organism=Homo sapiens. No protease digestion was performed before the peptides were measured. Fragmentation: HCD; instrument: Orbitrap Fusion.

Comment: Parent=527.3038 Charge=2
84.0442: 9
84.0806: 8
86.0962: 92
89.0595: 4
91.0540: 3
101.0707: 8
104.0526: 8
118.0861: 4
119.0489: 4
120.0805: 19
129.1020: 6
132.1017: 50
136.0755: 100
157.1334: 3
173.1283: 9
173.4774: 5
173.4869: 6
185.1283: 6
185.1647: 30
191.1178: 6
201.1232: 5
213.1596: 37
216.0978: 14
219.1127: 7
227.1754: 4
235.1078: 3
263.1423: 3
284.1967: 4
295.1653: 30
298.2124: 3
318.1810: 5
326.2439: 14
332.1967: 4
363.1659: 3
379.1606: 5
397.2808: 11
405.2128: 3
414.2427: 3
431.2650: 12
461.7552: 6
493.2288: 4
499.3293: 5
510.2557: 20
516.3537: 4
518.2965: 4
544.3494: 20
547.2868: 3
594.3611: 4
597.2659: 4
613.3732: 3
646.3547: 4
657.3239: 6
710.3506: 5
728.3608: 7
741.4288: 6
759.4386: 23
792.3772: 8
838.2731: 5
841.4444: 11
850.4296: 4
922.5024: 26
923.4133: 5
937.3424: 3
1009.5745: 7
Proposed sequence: VLIAFSQYL (confident)
Calculated mass: 1052.5906 Da
Mass error: +2.3 ppm
Backbone bonds with an ion: 6 of 8
Measured neutral mass: 1052.593 Da
Order not shown by the fragments: V1-L2, S6-Q7
Peak labels: 132.1017 is y1, 295.1653 is y2, 510.2557 is y4, 657.3239 is y5, 728.3608 is y6, 841.4444 is y7, 213.1596 is b2, 326.2439 is b3, 397.2808 is b4, 544.3494 is b5, 759.4386 is b7, 922.5024 is b8, 405.2128 is y3-18, 493.2288 is y4-17, 710.3506 is y6-18, 613.3732 is b6-18, 741.4288 is b7-18, 185.1647 is a2, 516.3537 is a5, 518.2965 is precursor-18^2, 157.1334 is int(IA-28), 185.1283 is int(IA), 191.1178 is int(AF-28), 216.0978 is int(SQ), 219.1127 is int(AF), 227.1754 is int(LI), 235.1078 is int(FS), 298.2124 is int(LIA), 332.1967 is int(IAF), 363.1659 is int(FSQ), 379.1606 is int(SQY), 84.0442 is imm Q-17, 86.0962 is imm L/I, 101.0707 is imm Q, 120.0805 is imm F, 136.0755 is imm Y